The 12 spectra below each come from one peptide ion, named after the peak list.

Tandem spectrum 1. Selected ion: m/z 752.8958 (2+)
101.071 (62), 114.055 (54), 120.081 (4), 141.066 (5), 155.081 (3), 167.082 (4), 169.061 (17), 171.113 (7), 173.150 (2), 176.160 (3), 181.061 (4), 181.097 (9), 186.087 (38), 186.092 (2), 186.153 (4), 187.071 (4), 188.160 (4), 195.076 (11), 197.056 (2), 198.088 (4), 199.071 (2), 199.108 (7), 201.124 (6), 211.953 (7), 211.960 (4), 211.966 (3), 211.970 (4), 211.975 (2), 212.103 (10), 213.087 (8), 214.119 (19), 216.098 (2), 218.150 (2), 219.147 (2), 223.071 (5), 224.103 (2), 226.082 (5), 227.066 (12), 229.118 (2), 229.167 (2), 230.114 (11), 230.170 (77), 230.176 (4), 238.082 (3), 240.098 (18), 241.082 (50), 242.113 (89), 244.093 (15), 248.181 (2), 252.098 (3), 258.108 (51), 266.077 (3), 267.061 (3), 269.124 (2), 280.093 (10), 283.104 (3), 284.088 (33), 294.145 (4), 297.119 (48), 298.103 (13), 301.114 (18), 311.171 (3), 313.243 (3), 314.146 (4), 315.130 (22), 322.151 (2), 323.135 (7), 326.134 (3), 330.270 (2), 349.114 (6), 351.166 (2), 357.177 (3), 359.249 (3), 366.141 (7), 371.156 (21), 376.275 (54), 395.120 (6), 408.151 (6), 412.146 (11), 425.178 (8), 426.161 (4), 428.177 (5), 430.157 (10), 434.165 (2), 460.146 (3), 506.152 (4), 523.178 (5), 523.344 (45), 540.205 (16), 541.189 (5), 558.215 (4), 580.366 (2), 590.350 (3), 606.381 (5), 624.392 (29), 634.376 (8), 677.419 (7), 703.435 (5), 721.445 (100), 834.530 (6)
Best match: (ac)-AQEGQDIPTFK(tmt)
Est. probability: 0.99
Also possible: none found
Modifications: acetylation on the N-terminus and a TMT 6/10/11-plex tag on K11
Species: Drosophila melanogaster
Peak identities:
- 101.071: imm Q
- 114.055: b1
- 120.081: imm F
- 214.119: a2
- 224.103: b2-18
- 230.170: tag ion
- 242.113: b2
- 297.119: internal QEG-18
- 301.114: internal GQD
- 315.130: internal QEG
- 357.177: internal QDI
- 359.249: y1-17
- 371.156: b3
- 376.275: y1
- 428.177: b4
- 430.157: internal EGQD
- 523.344: y2
- 606.381: y3-18
- 624.392: y3
- 703.435: y4-18
- 721.445: y4
- 834.530: y5

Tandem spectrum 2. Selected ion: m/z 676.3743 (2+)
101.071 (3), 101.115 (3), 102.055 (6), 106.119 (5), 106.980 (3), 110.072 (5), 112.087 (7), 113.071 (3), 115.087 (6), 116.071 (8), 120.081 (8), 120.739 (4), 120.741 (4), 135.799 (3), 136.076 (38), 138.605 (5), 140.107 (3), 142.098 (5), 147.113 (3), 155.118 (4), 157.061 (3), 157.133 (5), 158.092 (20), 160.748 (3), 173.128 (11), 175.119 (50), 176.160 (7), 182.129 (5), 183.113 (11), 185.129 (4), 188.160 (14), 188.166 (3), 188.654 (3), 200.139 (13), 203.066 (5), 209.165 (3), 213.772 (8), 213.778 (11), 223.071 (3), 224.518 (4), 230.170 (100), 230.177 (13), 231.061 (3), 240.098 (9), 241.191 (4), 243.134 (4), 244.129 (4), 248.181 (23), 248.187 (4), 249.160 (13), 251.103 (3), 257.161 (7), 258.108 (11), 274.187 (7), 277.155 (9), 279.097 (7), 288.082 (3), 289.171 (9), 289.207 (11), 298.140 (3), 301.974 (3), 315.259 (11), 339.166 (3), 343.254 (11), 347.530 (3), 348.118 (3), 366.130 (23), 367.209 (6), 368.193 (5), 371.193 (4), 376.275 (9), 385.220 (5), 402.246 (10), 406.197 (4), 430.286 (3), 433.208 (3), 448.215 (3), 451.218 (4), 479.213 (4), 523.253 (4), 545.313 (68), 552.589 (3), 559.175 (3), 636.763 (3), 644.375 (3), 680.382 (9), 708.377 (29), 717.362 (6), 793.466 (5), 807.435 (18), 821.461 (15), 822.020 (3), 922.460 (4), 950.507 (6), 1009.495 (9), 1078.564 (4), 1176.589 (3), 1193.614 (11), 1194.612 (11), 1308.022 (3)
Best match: (tmt)-ISDYLEQVR
Est. probability: 0.99
Also possible: none found
Modifications: a TMT 6/10/11-plex tag on the N-terminus
Species: Drosophila melanogaster
Peak identities:
- 101.071: imm Q
- 102.055: imm E
- 112.087: imm R-17
- 136.076: imm Y
- 158.092: y1-17
- 175.119: y1
- 230.170: tag ion
- 257.161: y2-17
- 274.187: y2
- 315.259: a1
- 343.254: b1
- 348.118: internal SDY-18
- 366.130: internal SDY
- 371.193: internal LEQ
- 385.220: y3-17
- 402.246: y3
- 406.197: internal YLE
- 430.286: b2
- 479.213: internal SDYL
- 545.313: b3
- 644.375: y5
- 680.382: a4
- 708.377: b4
- 793.466: a5
- 807.435: y6
- 821.461: b5
- 922.460: y7
- 950.507: b6
- 1009.495: y8
- 1078.564: b7

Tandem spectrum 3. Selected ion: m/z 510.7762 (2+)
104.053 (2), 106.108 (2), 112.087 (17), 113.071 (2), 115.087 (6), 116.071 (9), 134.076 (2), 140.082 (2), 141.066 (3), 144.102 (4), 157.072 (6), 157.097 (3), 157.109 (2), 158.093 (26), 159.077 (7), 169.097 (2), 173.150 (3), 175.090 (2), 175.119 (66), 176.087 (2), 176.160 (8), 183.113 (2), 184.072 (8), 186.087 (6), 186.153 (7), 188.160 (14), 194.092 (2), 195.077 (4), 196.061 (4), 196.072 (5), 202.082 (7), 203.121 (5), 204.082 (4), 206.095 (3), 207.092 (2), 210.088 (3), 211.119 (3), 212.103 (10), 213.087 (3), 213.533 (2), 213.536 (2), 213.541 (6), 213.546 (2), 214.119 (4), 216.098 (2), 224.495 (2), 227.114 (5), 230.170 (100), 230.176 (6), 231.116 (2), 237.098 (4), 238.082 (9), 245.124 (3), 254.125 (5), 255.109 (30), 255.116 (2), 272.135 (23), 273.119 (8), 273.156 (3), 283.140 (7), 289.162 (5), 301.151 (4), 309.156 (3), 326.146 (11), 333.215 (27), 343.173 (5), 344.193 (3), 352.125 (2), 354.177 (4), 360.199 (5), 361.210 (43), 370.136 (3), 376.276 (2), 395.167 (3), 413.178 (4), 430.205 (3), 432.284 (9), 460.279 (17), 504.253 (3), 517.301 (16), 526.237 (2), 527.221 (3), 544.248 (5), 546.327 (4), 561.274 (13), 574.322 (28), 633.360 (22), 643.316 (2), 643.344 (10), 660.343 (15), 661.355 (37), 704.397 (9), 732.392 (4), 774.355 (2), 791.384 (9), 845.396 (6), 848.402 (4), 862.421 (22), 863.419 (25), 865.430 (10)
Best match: (tmt)-MVGGSANR
Est. probability: 0.99
Also possible: none found
Modifications: a TMT 6/10/11-plex tag on the N-terminus
Species: Drosophila melanogaster
Peak identities:
- 104.053: imm M
- 112.087: imm R-17
- 141.066: internal SA-18
- 157.097: internal VG
- 157.109: y1-18
- 158.093: y1-17
- 159.077: internal SA
- 175.119: y1
- 184.072: internal GGS-18
- 186.087: internal AN
- 202.082: internal GGS
- 214.119: internal VGG
- 216.098: internal GSA
- 230.170: tag ion
- 255.109: internal SAN-18
- 272.135: y2-17
- 273.119: internal SAN
- 289.162: y2
- 301.151: internal VGGS
- 333.215: a1
- 343.173: y3-17
- 360.199: y3
- 361.210: b1
- 430.205: y4-17
- 432.284: a2
- 460.279: b2
- 504.253: y5
- 517.301: b3
- 544.248: y6-17
- 546.327: a4
- 561.274: y6
- 574.322: b4
- 633.360: a5
- 643.316: y7-17
- 643.344: b5-18
- 660.343: y7
- 661.355: b5
- 704.397: a6
- 732.392: b6

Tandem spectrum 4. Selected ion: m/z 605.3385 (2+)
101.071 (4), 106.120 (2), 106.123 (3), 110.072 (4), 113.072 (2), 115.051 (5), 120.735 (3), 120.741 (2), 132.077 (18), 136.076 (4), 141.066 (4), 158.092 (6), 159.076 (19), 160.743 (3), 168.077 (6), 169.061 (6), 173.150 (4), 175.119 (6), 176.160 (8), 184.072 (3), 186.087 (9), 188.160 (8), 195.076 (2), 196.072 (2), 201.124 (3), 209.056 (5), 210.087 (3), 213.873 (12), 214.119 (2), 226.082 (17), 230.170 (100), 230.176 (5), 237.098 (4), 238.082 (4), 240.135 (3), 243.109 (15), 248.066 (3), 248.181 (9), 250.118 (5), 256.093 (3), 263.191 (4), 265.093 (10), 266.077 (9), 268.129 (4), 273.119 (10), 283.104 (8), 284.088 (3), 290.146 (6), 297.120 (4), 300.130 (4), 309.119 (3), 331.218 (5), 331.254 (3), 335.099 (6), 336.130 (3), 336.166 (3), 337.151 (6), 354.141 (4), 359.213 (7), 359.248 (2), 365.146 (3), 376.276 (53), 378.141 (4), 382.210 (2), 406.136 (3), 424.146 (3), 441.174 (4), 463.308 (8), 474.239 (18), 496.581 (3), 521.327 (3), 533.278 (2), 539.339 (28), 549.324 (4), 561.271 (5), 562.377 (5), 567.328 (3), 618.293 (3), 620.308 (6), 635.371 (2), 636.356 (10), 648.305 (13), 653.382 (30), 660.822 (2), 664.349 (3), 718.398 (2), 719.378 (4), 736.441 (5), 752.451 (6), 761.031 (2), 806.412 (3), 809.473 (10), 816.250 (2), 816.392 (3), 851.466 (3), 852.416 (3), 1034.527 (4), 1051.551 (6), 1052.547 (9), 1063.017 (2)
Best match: (tmt)-EDSSVSK(tmt)
Est. probability: 0.99
Also possible: none found
Modifications: a TMT 6/10/11-plex tag on the N-terminus and a TMT 6/10/11-plex tag on K7
Species: Drosophila melanogaster
Peak identities:
- 230.170: tag ion
- 331.218: a1
- 359.213: b1
- 359.248: y1-17
- 376.276: y1
- 463.308: y2
- 474.239: b2
- 533.278: a3
- 561.271: b3
- 562.377: y3
- 620.308: a4
- 648.305: b4
- 736.441: y5
- 816.392: b6-18
- 851.466: y6

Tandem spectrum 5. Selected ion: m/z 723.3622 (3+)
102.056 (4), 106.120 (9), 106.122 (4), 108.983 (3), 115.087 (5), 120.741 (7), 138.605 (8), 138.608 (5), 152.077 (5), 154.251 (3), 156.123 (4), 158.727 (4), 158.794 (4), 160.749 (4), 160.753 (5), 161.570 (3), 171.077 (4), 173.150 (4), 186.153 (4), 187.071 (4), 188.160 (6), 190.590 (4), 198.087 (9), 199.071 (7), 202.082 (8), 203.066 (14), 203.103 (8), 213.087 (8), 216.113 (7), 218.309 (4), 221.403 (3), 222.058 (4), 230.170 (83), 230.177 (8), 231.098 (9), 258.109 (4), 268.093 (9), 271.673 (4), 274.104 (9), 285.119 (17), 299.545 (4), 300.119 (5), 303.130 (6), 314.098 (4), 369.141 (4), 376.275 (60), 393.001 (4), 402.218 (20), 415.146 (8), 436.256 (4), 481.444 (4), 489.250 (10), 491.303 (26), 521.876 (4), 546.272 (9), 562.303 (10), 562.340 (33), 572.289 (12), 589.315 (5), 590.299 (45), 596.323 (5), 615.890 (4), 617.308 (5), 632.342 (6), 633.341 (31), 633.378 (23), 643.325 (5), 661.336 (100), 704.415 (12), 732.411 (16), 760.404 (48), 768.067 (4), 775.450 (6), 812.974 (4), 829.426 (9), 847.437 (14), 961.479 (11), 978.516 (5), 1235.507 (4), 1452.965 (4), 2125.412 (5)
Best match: (tmt)-GDSTAVSNTESDAAAADK(tmt)
Est. probability: 0.99
Also possible: none found
Modifications: a TMT 6/10/11-plex tag on the N-terminus and a TMT 6/10/11-plex tag on K18
Species: Drosophila melanogaster
Peak identities:
- 102.056: imm E
- 187.071: internal DA
- 202.082: internal SN
- 203.066: internal DS
- 203.103: internal TE-28
- 213.087: internal TE-18
- 230.170: tag ion
- 231.098: internal TE
- 258.109: internal DAA
- 274.104: internal SDA
- 285.119: internal SNT-18
- 303.130: internal SNT
- 376.275: y1
- 402.218: b2
- 489.250: b3
- 491.303: y2
- 562.303: a4
- 562.340: y3
- 572.289: b4-18
- 590.299: b4
- 633.341: a5
- 633.378: y4
- 643.325: b5-18
- 661.336: b5
- 704.415: y5
- 732.411: a6
- 760.404: b6
- 775.450: y6
- 829.426: b7-18
- 847.437: b7
- 961.479: b8

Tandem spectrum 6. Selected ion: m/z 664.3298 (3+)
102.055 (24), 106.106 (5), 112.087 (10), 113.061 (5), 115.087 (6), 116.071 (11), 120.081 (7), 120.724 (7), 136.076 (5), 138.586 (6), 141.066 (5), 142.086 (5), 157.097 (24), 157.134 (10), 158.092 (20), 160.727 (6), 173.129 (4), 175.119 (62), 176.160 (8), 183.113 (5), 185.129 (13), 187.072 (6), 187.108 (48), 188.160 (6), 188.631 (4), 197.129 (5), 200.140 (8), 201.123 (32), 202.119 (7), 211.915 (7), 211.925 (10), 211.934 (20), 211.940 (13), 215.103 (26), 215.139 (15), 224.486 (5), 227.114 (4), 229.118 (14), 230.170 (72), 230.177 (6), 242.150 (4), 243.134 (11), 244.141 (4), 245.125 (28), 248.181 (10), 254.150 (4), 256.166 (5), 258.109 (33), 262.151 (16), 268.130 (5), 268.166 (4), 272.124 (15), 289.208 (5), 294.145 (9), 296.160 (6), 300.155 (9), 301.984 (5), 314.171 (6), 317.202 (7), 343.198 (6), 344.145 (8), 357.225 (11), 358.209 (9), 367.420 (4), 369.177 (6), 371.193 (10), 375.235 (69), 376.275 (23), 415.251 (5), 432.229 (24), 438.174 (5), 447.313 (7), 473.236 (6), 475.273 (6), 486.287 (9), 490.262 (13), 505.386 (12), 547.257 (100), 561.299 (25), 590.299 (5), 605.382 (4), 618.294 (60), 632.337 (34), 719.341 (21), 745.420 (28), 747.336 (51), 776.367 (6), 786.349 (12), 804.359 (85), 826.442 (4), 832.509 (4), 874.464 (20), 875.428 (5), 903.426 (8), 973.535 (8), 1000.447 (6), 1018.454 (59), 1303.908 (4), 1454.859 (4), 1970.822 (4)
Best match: (tmt)-SDDAEGVDVELAADLSR
Est. probability: 0.99
Also possible: none found
Modifications: a TMT 6/10/11-plex tag on the N-terminus
Peak identities:
- 102.055: imm E
- 112.087: imm R-17
- 157.097: internal GV
- 157.134: internal LA-28
- 158.092: y1-17
- 173.129: internal LS-28
- 175.119: y1
- 183.113: internal LS-18
- 185.129: internal LA
- 187.072: internal DA
- 187.108: internal VD-28
- 201.123: internal LS
- 215.103: internal VD
- 215.139: internal EL-28
- 229.118: internal VE
- 230.170: tag ion
- 243.134: internal EL
- 244.141: y2-18
- 245.125: y2-17
- 256.166: internal LAA
- 258.109: internal AEG
- 262.151: y2
- 272.124: internal GVD
- 289.208: a1
- 300.155: internal ADL
- 314.171: internal VDV
- 317.202: b1
- 344.145: internal DVE
- 357.225: y3-18
- 358.209: y3-17
- 371.193: internal GVDV
- 375.235: y3
- 432.229: b2
- 473.236: y4-17
- 490.262: y4
- 547.257: b3
- 561.299: y5
- 590.299: a4
- 618.294: b4
- 632.337: y6
- 719.341: a5
- 745.420: y7
- 747.336: b5
- 776.367: a6
- 786.349: b6-18
- 804.359: b6
- 874.464: y8
- 875.428: a7
- 903.426: b7
- 973.535: y9
- 1000.447: b8-18
- 1018.454: b8

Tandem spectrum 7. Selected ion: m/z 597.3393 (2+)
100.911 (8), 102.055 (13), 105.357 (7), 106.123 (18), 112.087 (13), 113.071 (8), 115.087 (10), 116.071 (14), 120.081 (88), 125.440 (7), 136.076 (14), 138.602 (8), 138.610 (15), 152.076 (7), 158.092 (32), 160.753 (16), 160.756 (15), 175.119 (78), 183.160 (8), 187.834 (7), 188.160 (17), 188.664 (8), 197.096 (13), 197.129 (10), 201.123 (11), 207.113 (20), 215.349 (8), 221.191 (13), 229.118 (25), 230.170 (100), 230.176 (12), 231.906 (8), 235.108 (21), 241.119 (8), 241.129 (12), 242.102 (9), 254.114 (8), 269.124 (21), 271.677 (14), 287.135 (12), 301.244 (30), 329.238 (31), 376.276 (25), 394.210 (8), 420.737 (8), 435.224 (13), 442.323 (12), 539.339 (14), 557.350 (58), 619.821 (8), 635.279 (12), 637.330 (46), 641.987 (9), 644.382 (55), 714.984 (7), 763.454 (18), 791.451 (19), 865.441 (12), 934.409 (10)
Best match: (tmt)-VLDSFVER
Est. probability: 0.98
Also possible: none found
Modifications: a TMT 6/10/11-plex tag on the N-terminus
Peak identities:
- 102.055: imm E
- 112.087: imm R-17
- 120.081: imm F
- 158.092: y1-17
- 175.119: y1
- 201.123: internal LD-28
- 207.113: internal SF-28
- 229.118: internal LD
- 230.170: tag ion
- 235.108: internal SF
- 287.135: y2-17
- 301.244: a1
- 329.238: b1
- 442.323: b2
- 539.339: b3-18
- 557.350: b3
- 637.330: y5
- 644.382: b4
- 763.454: a5
- 791.451: b5
- 865.441: y7

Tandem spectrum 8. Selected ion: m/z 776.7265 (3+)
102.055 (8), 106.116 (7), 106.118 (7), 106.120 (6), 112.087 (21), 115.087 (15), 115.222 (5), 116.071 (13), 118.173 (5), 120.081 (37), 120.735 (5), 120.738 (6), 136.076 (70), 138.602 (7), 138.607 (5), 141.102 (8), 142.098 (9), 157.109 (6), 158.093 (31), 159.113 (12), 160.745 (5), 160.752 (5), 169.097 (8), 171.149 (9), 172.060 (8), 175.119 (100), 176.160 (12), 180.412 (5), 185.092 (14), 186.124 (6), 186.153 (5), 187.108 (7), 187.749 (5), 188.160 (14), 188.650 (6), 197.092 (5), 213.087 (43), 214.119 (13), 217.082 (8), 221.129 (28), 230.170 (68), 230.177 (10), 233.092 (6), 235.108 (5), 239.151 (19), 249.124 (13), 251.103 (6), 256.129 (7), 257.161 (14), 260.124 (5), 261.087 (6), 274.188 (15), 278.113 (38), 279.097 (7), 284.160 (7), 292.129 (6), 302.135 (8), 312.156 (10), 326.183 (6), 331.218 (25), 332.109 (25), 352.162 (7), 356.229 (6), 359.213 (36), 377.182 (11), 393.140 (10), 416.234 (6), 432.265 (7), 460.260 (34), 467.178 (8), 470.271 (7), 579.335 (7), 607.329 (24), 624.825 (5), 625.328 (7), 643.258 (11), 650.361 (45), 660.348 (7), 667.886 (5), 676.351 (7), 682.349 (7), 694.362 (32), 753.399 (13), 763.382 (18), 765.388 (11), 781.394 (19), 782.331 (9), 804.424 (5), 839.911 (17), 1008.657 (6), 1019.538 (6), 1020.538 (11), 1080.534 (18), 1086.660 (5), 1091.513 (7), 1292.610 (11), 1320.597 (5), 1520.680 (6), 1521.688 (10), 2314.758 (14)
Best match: (tmt)-ETFSSVRPDVSEDYNVVR
Est. probability: 0.99
Also possible: none found
Modifications: a TMT 6/10/11-plex tag on the N-terminus
Peak identities:
- 102.055: imm E
- 112.087: imm R-17
- 120.081: imm F
- 136.076: imm Y
- 157.109: y1-18
- 158.093: y1-17
- 159.113: internal SV-28
- 169.097: internal SV-18
- 175.119: y1
- 185.092: internal PD-28
- 186.124: internal NV-28
- 187.108: internal SV
- 213.087: internal PD
- 214.119: internal NV
- 217.082: internal SE
- 221.129: internal TF-28
- 230.170: tag ion
- 235.108: internal FS
- 249.124: internal TF
- 251.103: internal DY-28
- 257.161: y2-17
- 274.188: y2
- 278.113: internal YN
- 279.097: internal DY
- 302.135: internal DVS
- 312.156: internal PDV
- 331.218: a1
- 332.109: internal SED
- 356.229: y3-17
- 359.213: b1
- 377.182: internal YNV
- 393.140: internal DYN
- 432.265: a2
- 460.260: b2
- 470.271: y4-17
- 579.335: a3
- 607.329: b3
- 624.825: b9^2
- 625.328: b9^2 iso1
- 643.258: internal PDVSED
- 650.361: y5
- 676.351: b4-18
- 694.362: b4
- 753.399: a5
- 763.382: b5-18
- 765.388: y6
- 781.394: b5
- 839.911: b13^2
- 1019.538: b7-17
- 1080.534: y9
- 1292.610: y11

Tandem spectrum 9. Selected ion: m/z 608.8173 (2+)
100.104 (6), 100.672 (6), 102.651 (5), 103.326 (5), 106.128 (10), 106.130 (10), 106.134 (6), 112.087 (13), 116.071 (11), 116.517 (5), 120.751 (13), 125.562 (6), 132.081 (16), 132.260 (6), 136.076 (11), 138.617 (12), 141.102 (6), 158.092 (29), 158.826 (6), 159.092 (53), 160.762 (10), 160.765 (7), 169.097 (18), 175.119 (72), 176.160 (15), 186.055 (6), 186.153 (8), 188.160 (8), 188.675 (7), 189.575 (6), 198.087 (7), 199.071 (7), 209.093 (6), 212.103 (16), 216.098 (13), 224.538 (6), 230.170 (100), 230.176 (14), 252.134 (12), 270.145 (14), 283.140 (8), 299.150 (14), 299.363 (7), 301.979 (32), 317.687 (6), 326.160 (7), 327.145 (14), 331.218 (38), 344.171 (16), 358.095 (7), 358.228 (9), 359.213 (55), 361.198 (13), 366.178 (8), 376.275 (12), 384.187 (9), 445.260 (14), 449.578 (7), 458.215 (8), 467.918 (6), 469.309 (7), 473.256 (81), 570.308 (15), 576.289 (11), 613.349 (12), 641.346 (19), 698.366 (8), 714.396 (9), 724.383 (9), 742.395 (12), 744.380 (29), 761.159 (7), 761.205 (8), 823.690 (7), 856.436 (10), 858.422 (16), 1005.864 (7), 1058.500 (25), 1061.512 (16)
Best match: (tmt)-ENPATNWR
Est. probability: 0.99
Also possible: none found
Modifications: a TMT 6/10/11-plex tag on the N-terminus
Species: Drosophila melanogaster
Peak identities:
- 112.087: imm R-17
- 141.102: internal PA-28
- 158.092: y1-17
- 159.092: imm W
- 169.097: internal PA
- 175.119: y1
- 198.087: internal TN-18
- 212.103: internal NP
- 216.098: internal TN
- 230.170: tag ion
- 252.134: internal PAT-18
- 270.145: internal PAT
- 283.140: internal NPA
- 331.218: a1
- 344.171: y2-17
- 359.213: b1
- 361.198: y2
- 384.187: internal NPAT
- 445.260: a2
- 458.215: y3-17
- 473.256: b2
- 570.308: b3
- 576.289: y4
- 613.349: a4
- 641.346: b4
- 714.396: a5
- 724.383: b5-18
- 742.395: b5
- 744.380: y6
- 856.436: b6
- 858.422: y7

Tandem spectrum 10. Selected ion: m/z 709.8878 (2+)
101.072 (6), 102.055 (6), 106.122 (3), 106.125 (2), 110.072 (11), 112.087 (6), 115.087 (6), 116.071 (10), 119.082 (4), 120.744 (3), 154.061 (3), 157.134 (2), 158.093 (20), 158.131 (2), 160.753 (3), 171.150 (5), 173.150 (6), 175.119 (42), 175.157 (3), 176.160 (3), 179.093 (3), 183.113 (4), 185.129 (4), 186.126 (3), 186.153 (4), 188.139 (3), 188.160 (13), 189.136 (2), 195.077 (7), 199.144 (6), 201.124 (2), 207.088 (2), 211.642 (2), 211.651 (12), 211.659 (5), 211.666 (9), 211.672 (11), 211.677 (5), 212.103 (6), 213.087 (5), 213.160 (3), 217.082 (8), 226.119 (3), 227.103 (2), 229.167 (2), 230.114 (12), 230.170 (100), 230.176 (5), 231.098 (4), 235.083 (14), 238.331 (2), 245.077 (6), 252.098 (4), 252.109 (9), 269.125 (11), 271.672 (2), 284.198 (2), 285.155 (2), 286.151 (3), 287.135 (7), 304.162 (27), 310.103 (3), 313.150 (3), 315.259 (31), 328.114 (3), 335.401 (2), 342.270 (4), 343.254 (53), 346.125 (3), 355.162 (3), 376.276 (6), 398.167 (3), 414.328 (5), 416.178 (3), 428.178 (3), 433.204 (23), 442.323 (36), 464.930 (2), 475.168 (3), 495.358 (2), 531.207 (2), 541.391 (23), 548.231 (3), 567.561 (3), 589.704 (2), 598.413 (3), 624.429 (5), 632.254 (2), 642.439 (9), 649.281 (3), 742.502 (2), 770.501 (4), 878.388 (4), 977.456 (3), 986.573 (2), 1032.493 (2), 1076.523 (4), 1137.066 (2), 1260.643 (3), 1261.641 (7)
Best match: (tmt)-LVVTQTDEER
Est. probability: 0.99
Also possible: none found
Modifications: a TMT 6/10/11-plex tag on the N-terminus
Species: Drosophila melanogaster
Peak identities:
- 101.072: imm Q
- 102.055: imm E
- 112.087: imm R-17
- 158.093: y1-17
- 171.150: internal VV-28
- 175.119: y1
- 183.113: internal VT-18
- 199.144: internal VV
- 201.124: internal VT
- 212.103: internal TQ-18
- 217.082: internal TD
- 230.114: internal TQ
- 230.170: tag ion
- 245.077: internal DE
- 286.151: y2-18
- 287.135: y2-17
- 304.162: y2
- 315.259: a1
- 328.114: internal TDE-18
- 343.254: b1
- 346.125: internal TDE
- 414.328: a2
- 416.178: y3-17
- 433.204: y3
- 442.323: b2
- 475.168: internal TDEE
- 531.207: y4-17
- 541.391: b3
- 548.231: y4
- 624.429: b4-18
- 632.254: y5-17
- 642.439: b4
- 649.281: y5
- 742.502: a5
- 770.501: b5
- 878.388: y7
- 977.456: y8
- 986.573: b7
- 1076.523: y9

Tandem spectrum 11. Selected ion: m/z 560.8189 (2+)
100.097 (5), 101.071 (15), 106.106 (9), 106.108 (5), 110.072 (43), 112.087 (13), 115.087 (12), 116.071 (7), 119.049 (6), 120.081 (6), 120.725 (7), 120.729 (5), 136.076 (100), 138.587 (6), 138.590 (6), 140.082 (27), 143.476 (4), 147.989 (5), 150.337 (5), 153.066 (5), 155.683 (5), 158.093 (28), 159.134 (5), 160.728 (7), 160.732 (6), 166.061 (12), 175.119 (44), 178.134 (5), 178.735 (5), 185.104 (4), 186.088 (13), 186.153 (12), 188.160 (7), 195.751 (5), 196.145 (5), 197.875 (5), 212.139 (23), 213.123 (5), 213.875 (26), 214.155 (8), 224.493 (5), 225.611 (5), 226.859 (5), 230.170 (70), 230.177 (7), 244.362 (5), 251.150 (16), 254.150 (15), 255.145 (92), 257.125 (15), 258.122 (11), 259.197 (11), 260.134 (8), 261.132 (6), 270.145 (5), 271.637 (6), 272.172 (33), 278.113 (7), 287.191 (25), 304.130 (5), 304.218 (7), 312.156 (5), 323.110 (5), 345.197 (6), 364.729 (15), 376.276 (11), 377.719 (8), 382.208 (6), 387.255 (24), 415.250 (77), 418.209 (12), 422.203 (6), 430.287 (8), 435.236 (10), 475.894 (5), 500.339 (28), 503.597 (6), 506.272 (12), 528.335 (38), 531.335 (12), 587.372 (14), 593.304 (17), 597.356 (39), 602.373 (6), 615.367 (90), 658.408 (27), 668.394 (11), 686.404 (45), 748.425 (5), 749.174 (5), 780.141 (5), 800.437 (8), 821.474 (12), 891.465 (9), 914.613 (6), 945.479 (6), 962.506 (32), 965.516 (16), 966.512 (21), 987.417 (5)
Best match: (tmt)-GQISAYPR
Est. probability: 0.99
Also possible: none found
Modifications: a TMT 6/10/11-plex tag on the N-terminus
Species: Drosophila melanogaster
Peak identities:
- 101.071: imm Q
- 112.087: imm R-17
- 136.076: imm Y
- 158.093: y1-17
- 175.119: y1
- 230.170: tag ion
- 255.145: y2-17
- 259.197: a1
- 272.172: y2
- 287.191: b1
- 387.255: a2
- 415.250: b2
- 418.209: y3-17
- 435.236: y3
- 500.339: a3
- 506.272: y4
- 528.335: b3
- 587.372: a4
- 593.304: y5
- 597.356: b4-18
- 615.367: b4
- 658.408: a5
- 668.394: b5-18
- 686.404: b5

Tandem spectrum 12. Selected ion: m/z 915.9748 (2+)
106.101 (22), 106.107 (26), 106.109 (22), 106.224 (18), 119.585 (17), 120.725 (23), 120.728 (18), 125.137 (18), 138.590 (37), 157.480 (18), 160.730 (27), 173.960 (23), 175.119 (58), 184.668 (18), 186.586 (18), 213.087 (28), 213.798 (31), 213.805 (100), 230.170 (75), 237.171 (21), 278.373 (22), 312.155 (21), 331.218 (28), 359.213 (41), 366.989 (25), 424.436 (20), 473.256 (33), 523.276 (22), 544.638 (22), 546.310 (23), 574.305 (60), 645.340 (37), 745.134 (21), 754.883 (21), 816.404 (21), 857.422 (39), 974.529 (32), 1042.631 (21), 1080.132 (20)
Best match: (tmt)-ENTAPDVASTAEIQR
Est. probability: 0.90
Also possible: none found
Modifications: a TMT 6/10/11-plex tag on the N-terminus
Peak identities:
- 175.119: y1
- 230.170: tag ion
- 312.155: internal PDV
- 331.218: a1
- 359.213: b1
- 473.256: b2
- 546.310: a3
- 574.305: b3
- 645.340: b4
- 857.422: b6
- 974.529: y9

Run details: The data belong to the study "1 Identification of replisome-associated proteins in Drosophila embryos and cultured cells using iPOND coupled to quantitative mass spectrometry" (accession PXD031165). Species of origin: Drosophila melanogaster. Recorded for this sample: material: whole embryos; time: 3-5 h after egg laying (post-MZT); extract: iPOND streptavidin pull-down of EdU-labelled nascent chromatin; multiplexed conditions: EdU pulse and thymidine chase replicates. Cleavage enzyme: trypsin. Precursor fragmentation: HCD.